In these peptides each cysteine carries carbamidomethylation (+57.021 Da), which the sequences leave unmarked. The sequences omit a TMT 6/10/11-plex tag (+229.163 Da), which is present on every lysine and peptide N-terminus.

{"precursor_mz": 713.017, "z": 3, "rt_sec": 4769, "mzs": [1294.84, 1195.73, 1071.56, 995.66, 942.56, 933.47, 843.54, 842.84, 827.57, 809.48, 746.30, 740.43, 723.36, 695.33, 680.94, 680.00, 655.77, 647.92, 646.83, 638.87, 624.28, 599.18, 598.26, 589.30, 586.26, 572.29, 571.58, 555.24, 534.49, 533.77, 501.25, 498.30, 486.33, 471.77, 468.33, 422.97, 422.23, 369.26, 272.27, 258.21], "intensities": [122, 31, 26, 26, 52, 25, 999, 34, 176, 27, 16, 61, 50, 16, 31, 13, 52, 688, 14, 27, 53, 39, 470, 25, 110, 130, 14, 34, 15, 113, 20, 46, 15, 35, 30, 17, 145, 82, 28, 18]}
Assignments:
y2 +PR	272.27
y5 +PGC	586.26
y7 +PC	843.54
y7^2+	422.23
y8 +V	942.56
y8^2+	471.77
y9 +E	1071.56
y12^2+ +PAA	655.77
b6	740.43
b7 +S	827.57
b9 +PA	995.66
b9^2+	498.30
b10^2+ +A	533.77
b11 +E	1195.73
b11^2+	598.26
b12 +V	1294.84
b12^2+	647.92
b17^2+	933.47
b7-H2O	809.48
b12-H2O^2+	638.87
Peptide matches:
  AAEAPASPAAEVPCPGCPR | firm, 99%
PTMs: only the fixed ones | Cleavages seen: 8 of 18 | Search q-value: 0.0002 | Protein match: C2H2-type domain-containing protein (PAPYR_4384, A0ABQ8UMF1) | Location: 154-172 | Taxon: Paratrimastix pyriformis | Measured neutral mass: 2136.029 Da | Residues whose order the peaks leave open: A1-A6, P8-A9, P13-C14, P15-C17, P18-R19

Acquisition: Organism(s): Paratrimastix pyriformis. Experimental condition: material: cells; tmt channels: differential centrifugation subcellular fractions (LOPIT). The digestion used trypsin. MS instrument: Orbitrap Fusion | fragmentation: CID. MS2 resolution: low (0.5 m/z tolerance).